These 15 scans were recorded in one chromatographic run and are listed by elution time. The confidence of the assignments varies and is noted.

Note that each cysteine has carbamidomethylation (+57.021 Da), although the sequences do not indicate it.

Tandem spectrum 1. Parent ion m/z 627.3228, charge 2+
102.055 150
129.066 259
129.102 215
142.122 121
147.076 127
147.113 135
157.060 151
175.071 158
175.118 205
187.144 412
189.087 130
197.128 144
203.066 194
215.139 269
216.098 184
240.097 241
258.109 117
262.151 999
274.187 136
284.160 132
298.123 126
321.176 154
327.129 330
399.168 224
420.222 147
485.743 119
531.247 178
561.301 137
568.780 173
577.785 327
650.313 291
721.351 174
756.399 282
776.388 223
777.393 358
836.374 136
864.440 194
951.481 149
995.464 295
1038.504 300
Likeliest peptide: LTSSGSATNISSK picked at isotope +1 - probable
Mods: none; Cleavages seen: 5 of 12; Precursor neutral mass: 1252.631 Da (M+1 peak); Stretches of unproven order: L1-T2, G5-I10
Peak annotations: 187.144 a2, 1038.504 y11, 215.139 b2, 129.102 y1-H2O, 864.440 y9, 216.098 GSA internal, 321.176 y3, 951.481 y10, 197.128 b2-H2O, 147.113 y1, 284.160 b3-H2O

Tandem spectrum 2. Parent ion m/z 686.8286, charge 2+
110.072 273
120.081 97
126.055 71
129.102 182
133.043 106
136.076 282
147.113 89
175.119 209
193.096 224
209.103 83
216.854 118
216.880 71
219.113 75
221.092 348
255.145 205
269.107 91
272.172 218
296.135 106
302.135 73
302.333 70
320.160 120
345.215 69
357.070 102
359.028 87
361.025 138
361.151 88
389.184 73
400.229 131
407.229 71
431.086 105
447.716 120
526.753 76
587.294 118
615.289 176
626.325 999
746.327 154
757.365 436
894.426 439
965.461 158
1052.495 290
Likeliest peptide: GYVSAHMPEQPR picked at isotope +1 - secure
Mods: none; Cleavages seen: 9 of 11; Precursor neutral mass: 1371.643 Da (M+1 peak); Stretches of unproven order: G1-Y2, P8-E9
Peak annotations: 626.325 y5, 894.426 y7, 757.365 y6, 221.092 b2, 1052.495 y9, 136.076 Imm-Y, 110.072 Imm-H, 193.096 a2, 272.172 y2, 175.119 y1, 255.145 y2-NH3, 615.289 b6, 965.461 y8, 746.327 b7, 400.229 y3, 447.716 y7++, 320.160 b3, 587.294 a6, 296.135 SAH internal, 269.107 HM internal, 209.103 AH internal, 526.753 y9++, 389.184 b4-H2O

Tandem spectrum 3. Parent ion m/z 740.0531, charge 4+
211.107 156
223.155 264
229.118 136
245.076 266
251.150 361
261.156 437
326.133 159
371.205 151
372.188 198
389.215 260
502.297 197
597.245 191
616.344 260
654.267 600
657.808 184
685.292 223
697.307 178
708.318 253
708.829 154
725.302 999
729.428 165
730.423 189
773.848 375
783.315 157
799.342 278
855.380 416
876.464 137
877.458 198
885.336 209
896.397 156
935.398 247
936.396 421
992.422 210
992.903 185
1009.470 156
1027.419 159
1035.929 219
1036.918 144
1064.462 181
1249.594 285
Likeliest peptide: HLCADGACSNCYMTHIQHNGGCYTK picked at isotope +2 - secure
Mods: only the fixed ones; Cleavages seen: 15 of 24; Precursor neutral mass: 2956.183 Da (M+2 peak); Stretches of unproven order: H1-L2, C3-D5, H15-I16, G20-K25
Peak annotations: 725.302 b7, 654.267 b6, 936.396 y8, 855.380 y14++, 773.848 y13++, 251.150 b2, 799.342 y7, 223.155 a2, 708.318 y12++, 935.398 y15++, 685.292 y6, 1035.929 y17++, 992.422 y16++, 885.336 b8, 597.245 b5, 657.808 y11++, 1064.462 y9, 697.307 a7, 1027.419 y17-NH3++

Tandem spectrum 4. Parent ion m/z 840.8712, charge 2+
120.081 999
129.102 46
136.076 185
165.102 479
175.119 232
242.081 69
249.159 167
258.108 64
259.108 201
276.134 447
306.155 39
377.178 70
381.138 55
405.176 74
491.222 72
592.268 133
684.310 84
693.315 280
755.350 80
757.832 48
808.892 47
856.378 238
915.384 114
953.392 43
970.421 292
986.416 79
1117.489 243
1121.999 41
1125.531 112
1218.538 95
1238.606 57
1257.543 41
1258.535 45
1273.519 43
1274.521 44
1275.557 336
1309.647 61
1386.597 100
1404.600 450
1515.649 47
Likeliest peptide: FQEGTFNYTTNSDR picked at isotope +1 - secure
Mods: none; Cleavages seen: 11 of 13; Precursor neutral mass: 1679.728 Da (M+1 peak); Stretches of unproven order: F1-Q2, S12-D13
Peak annotations: 120.081 Imm-F, 1404.600 y12, 276.134 b2, 1275.557 y11, 970.421 y8, 693.315 y6, 1117.489 y9, 856.378 y7, 175.119 y1, 259.108 b2-NH3, 136.076 Imm-Y, 592.268 y5, 1386.597 y12-H2O, 1218.538 y10, 405.176 b3, 491.222 y4, 377.178 y3, 258.108 QE internal, 757.832 y13-H2O++, 1258.535 y11-NH3, 953.392 y8-NH3, 1257.543 y11-H2O

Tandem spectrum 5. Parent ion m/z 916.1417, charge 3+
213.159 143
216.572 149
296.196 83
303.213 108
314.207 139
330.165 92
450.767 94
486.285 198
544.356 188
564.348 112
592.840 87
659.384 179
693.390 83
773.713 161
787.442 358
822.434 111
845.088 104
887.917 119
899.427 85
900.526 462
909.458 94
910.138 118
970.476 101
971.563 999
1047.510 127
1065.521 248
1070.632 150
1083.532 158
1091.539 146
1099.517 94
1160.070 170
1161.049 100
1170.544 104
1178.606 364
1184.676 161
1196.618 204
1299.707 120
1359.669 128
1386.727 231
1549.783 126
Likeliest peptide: LVTLHEESSSIYSDNVALQDQIKR picked at isotope +1 - secure
Mods: none; Cleavages seen: 19 of 23; Precursor neutral mass: 2745.403 Da (M+1 peak); Stretches of unproven order: L1-V2, Q21-I22, K23-R24
Peak annotations: 971.563 y8, 900.526 y7, 1178.606 b11-H2O, 787.442 y6, 1065.521 b10-H2O, 1386.727 y12, 1196.618 b11, 486.285 y8++, 544.356 y4, 659.384 y5, 1160.070 y20++, 1184.676 y10, 1083.532 b10, 1070.632 y9, 1091.539 y19++, 213.159 b2, 314.207 b3, 1359.669 b12, 1549.783 y13, 1299.707 y11, 910.138 precursor-NH3+++, 564.348 b5, 822.434 b7, 303.213 y2, 845.088 y22+++, 450.767 y7++, 909.458 b8, 592.840 y10++, 693.390 b6, 296.196 b3-H2O

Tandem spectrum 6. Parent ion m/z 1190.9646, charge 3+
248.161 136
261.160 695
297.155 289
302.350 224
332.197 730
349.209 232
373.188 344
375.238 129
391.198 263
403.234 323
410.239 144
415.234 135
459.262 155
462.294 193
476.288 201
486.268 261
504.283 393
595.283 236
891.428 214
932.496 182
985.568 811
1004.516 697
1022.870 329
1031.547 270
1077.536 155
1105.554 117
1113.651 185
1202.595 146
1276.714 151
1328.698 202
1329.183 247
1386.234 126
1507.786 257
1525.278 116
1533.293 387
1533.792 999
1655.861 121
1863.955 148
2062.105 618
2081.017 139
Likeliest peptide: FIAATPQAIGGTEHIPTPGTANFYKPQNAILTTK picked at isotope +2 - probable
Mods: none; Cleavages seen: 13 of 33; Precursor neutral mass: 3569.872 Da (M+2 peak); Stretches of unproven order: F1-I2, P6-I9, G10-I15, P16-T17, P18-F23, P26-I30, T33-K34
Peak annotations: 1533.792 y29++ M+1, 985.568 y9, 332.197 b3, 261.160 b2, 2062.105 y19, 504.283 b5, 1533.293 y29++, 403.234 b4, 297.155 PQA internal, 1031.547 y19++, 486.268 b5-H2O, 1507.786 b15, 349.209 y3, 1328.698 y25++, 476.288 a5, 462.294 y4, 1113.651 y10, 932.496 y17++, 1276.714 y11, 410.239 PQAI internal, 248.161 y2, 375.238 a4

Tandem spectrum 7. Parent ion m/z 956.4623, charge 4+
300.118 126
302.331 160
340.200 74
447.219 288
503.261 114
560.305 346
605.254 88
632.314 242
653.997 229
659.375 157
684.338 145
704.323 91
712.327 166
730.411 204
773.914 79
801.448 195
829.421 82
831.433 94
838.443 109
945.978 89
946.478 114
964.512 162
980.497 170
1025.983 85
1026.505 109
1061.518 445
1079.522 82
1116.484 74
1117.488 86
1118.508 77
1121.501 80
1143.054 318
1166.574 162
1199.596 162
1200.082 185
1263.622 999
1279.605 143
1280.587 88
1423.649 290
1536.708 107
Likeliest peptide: YPNKPGKYPSTSLLETNCAYLCPSDYAAVLGNEK picked at isotope +2 - secure
Mods: only the fixed ones; Cleavages seen: 17 of 33; Precursor neutral mass: 3821.820 Da (M+2 peak); Stretches of unproven order: Y1-K4, P5-L14, T16-N17, G31-K34
Peak annotations: 1263.622 y12, 1061.518 b19++, 560.305 y5, 1143.054 b20++, 1423.649 y13, 447.219 y4, 632.314 y12++, 730.411 y7, 801.448 y8, 712.327 y13++, 964.512 y9, 1166.574 y11, 1199.596 b21++, 659.375 y6, 684.338 b18+++, 1279.605 b22++, 300.118 PSD internal, 946.478 b17++ M+1, 503.261 b4, 838.443 b15++, 1536.708 y14, 945.978 b17++, 605.254 PSDYAA internal, 1025.983 b18++, 829.421 b15-H2O++, 1079.522 y10, 773.914 b14++, 340.200 PNK internal

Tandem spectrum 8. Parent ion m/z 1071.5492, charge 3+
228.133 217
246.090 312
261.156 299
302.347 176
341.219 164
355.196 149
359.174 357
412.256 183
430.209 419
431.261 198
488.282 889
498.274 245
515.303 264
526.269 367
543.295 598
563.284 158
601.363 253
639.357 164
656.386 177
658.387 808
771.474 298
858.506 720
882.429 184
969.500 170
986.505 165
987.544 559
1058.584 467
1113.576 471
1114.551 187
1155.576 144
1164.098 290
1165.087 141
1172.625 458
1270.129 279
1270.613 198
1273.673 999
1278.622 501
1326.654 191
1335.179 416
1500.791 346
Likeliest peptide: ALMNLINDTPEKNEQGGITNAESLGIGGLNK picked at isotope +1 - secure
Mods: none; Cleavages seen: 17 of 30; Precursor neutral mass: 3211.626 Da (M+1 peak); Stretches of unproven order: A1-N4, N7-D8, P10-Q15, G16-I18, G28-L29, N30-K31
Peak annotations: 1273.673 y13, 488.282 y5, 658.387 y7, 858.506 y9, 543.295 b5, 987.544 y10, 1278.622 y25++, 1113.576 y22++, 1058.584 y11, 1172.625 y12, 430.209 b4, 1335.179 y26++, 526.269 b5-NH3, 359.174 LMN internal, 1500.791 y16, 246.090 MN internal, 261.156 y2, 771.474 y8, 1164.098 y23++, 1270.129 y25-NH3++, 515.303 a5, 601.363 y6, 228.133 NL internal, 431.261 y4, 1326.654 y26-NH3++, 656.386 b6, 986.505 b9, 341.219 NLI internal, 639.357 b6-NH3, 355.196 PEK internal, 1155.576 y23-NH3++

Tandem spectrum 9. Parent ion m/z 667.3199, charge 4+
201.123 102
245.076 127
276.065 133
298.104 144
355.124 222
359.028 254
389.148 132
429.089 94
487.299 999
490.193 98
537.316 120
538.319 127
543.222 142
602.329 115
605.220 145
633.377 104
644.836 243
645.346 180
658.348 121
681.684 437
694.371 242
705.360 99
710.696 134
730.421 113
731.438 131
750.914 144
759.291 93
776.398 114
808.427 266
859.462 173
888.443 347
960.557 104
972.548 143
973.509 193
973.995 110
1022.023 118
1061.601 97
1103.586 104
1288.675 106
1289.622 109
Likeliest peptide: EDAGYSPGLCDLVNAMLEKDPSKR picked at isotope +1 - secure
Mods: only the fixed ones; Cleavages seen: 14 of 23; Precursor neutral mass: 2665.250 Da (M+1 peak); Stretches of unproven order: E1-D2, A3-Y5, P7-L9, N14-A15, P21-R24
Peak annotations: 487.299 y4, 681.684 y18+++, 888.443 y15++, 808.427 y14++, 644.836 y11++, 694.371 y12++, 355.124 b4-H2O, 859.462 y7, 605.220 b6-H2O, 298.104 b3-H2O, 750.914 y13++, 972.548 y8, 543.222 PGLCD internal, 710.696 y19+++, 276.065 CD internal, 389.148 LCD internal, 245.076 b2, 1022.023 y18++, 602.329 y5, 730.421 y6, 1288.675 y11, 1103.586 y9, 759.291 b8-H2O

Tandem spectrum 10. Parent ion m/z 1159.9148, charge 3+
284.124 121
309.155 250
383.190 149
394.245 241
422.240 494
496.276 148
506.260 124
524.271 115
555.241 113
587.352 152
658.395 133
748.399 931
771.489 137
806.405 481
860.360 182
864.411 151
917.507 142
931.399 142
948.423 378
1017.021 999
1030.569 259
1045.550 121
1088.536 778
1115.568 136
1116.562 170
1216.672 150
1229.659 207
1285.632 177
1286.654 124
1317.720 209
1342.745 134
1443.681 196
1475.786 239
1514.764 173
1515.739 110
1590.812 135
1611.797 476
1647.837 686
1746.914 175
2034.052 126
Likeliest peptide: QFLECQAAPGEVIPPNLPPESIPQDPYLAER picked at isotope +2 - uncertain
Precursor neutral mass: 3476.723 Da (M+2 peak)
Peak annotations: 1017.021 y18++, 748.399 y6, 1088.536 y9, 422.240 IPPN internal, 806.405 y14++, 1611.797 y14, 948.423 b8, 309.155 PPN internal, 1443.681 b13, 860.360 b7-NH3, 1116.562 y30+++, 383.190 PGEV internal, 496.276 PGEVI internal, 931.399 b8-NH3, 284.124 PGE internal, 524.271 PPESI internal

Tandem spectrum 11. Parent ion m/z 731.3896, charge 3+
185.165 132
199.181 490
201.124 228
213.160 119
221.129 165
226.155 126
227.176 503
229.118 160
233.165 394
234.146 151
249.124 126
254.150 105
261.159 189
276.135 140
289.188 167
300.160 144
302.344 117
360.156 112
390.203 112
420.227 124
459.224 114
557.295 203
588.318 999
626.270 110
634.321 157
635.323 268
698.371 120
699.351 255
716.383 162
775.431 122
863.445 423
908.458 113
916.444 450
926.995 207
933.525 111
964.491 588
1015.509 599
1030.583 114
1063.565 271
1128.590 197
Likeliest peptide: IDEKAPFDVLVTFQPAMAAK picked at isotope +1 - secure
Mods: none; Cleavages seen: 11 of 19; Precursor neutral mass: 2191.147 Da (M+1 peak); Stretches of unproven order: I1-D2, E3-A5, P6-D8, P15-A16, A18-K20
Peak annotations: 588.318 y6, 1015.509 b9, 964.491 y9, 916.444 b8, 863.445 y8, 1063.565 y10, 699.351 y7-NH3, 201.124 a2, 557.295 b5, 1128.590 b10, 289.188 y3, 221.129 TF-CO internal, 716.383 y7, 229.118 b2, 276.135 FQ internal, 185.165 VL-CO internal, 249.124 TF internal, 420.227 y4, 213.160 VL internal, 459.224 PFDV internal, 360.156 PFD internal

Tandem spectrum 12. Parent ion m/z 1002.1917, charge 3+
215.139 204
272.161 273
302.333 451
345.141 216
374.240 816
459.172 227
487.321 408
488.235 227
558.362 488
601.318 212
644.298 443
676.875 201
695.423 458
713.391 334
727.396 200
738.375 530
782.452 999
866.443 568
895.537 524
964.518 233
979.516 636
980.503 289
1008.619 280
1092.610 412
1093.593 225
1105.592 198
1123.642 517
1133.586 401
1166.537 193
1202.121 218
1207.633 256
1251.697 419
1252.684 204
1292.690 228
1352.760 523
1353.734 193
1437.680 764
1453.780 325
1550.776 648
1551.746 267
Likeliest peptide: SALTDLHGALLDDDLTTQDLLSHALGIGK picked at isotope +1 - secure
Mods: none; Cleavages seen: 20 of 28; Precursor neutral mass: 3003.553 Da (M+1 peak); Stretches of unproven order: S1-L3, T4-D5, G8-A9, G26-K29
Peak annotations: 782.452 y8, 374.240 y4, 1437.680 b14, 1550.776 b15, 979.516 b10, 866.443 b9, 738.375 b7, 895.537 y9, 1352.760 y13, 1123.642 y11, 558.362 y6, 695.423 y7, 1251.697 y12, 1092.610 b11, 487.321 y5, 1133.586 y22++, 1453.780 y14, 1008.619 y10, 272.161 b3, 1207.633 b12, 459.172 LDDD internal, 488.235 b5, 1202.121 y23++, 345.141 TQD internal, 601.318 b6, 215.139 LT internal, 676.875 y13++, 727.396 y14++

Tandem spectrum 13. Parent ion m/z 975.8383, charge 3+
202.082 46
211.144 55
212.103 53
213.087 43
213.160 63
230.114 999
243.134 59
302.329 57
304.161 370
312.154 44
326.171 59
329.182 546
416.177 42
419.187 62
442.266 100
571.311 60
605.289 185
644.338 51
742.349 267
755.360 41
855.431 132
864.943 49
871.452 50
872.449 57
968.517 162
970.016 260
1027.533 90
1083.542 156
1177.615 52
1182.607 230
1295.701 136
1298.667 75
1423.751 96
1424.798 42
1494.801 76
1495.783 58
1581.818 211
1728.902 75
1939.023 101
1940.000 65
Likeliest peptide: TQVLESNVDPLFSAQIVDLLHSVDER picked at isotope +1 - secure
Mods: none; Cleavages seen: 19 of 25; Precursor neutral mass: 2924.493 Da (M+1 peak); Stretches of unproven order: T1-Q2, S6-V8, V17-D18, S22-V23, E25-R26
Peak annotations: 230.114 b2, 329.182 b3, 304.161 y2, 742.349 y6, 970.016 y17++, 1182.607 y10, 1581.818 y14, 605.289 y5, 968.517 y8, 1083.542 b10, 1295.701 y11, 855.431 y7, 1939.023 y17, 442.266 b4, 1423.751 y12, 1027.533 y18++, 1494.801 y13, 1728.902 y15, 1298.667 y23++, 213.160 VL internal, 419.187 y3, 571.311 b5, 326.171 DPL internal, 243.134 LE internal, 872.449 b8 M+1, 211.144 PL internal, 212.103 b2-H2O, 1177.615 y21++, 644.338 PLFSAQ internal, 871.452 b8, 864.943 y15++, 202.082 SN internal, 312.154 b3-NH3, 213.087 b2-NH3, 416.177 SNVD internal, 755.360 b7-NH3

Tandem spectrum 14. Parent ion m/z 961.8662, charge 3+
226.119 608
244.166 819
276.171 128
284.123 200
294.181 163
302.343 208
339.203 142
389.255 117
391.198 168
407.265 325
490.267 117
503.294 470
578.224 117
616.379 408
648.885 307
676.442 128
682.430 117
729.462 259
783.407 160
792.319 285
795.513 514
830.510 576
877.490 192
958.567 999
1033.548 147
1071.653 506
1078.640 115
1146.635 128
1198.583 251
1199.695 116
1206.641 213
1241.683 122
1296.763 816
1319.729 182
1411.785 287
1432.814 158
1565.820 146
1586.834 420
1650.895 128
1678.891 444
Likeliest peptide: FKLPPVIPADYMVDPQIQTLLSQLR picked at isotope +1 - secure
Mods: none; Cleavages seen: 13 of 24; Precursor neutral mass: 2882.577 Da (M+1 peak); Stretches of unproven order: F1-K2, P4-V6, P8-Y11, M12-V13, P15-Q16, S22-R25
Peak annotations: 958.567 y8, 1296.763 y11, 226.119 PQ internal, 830.510 y7, 795.513 b7, 1071.653 y9, 503.294 y4, 1586.834 b14, 616.379 y5, 407.265 LPPV internal, 648.885 y11++, 1411.785 y12, 729.462 y6, 284.123 PAD internal, 294.181 PPV internal, 339.203 PQI internal, 276.171 b2, 1241.683 b11, 389.255 b3, 682.430 b6

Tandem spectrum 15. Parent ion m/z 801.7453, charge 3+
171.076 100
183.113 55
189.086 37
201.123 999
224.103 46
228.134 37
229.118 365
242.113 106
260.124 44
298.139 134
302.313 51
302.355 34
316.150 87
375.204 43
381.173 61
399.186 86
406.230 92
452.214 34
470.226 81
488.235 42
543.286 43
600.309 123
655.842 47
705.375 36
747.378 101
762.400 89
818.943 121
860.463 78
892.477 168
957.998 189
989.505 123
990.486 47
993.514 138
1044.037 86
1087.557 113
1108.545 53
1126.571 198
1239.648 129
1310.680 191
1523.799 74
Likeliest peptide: DLSTAMFLNVALHELFGHGTTK picked at isotope +1 - secure
Mods: none; Cleavages seen: 17 of 21; Precursor neutral mass: 2402.214 Da (M+1 peak); Stretches of unproven order: D1-L2, G19-K22
Peak annotations: 201.123 a2, 229.118 b2, 1126.571 y10, 1310.680 y12, 957.998 y17++, 892.477 y16++, 993.514 y18++, 298.139 b3-H2O, 1239.648 y11, 989.505 y9, 600.309 y6, 818.943 y15++, 1087.557 y20++, 242.113 STA-H2O internal, 747.378 y7, 171.076 ST-H2O internal, 406.230 y4, 762.400 y14++, 316.150 b3, 399.186 b4-H2O, 1044.037 y19++, 470.226 b5-H2O, 860.463 y8, 1523.799 y14, 1108.545 y10-H2O, 655.842 y12++, 990.486 b18-NH3++, 260.124 STA internal, 543.286 y5, 375.204 FLN internal, 488.235 b5, 189.086 ST internal, 228.134 LN internal, 705.375 y13++

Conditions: Sample organism: Giardia duodenalis assemblage B. The study tests how stable transfection with a plasmid expressing a foreign gene (E. coli glucuronidase A, GusA, with a puromycin resistance marker) changes the whole proteome of Giardia lamblia WBC6 trophozoites. Untransfected and GusA-transfected trophozoites were compared by label-free shotgun proteomics with three biological replicates each and three repeat injections. Conditions of this sample: strain: WBC6; material: trophozoites; genotype: wild type (untransfected); medium: modified TYI-S-33. Cleaved with trypsin. Acquisition details: instrument Q Exactive HF, fragmentation HCD.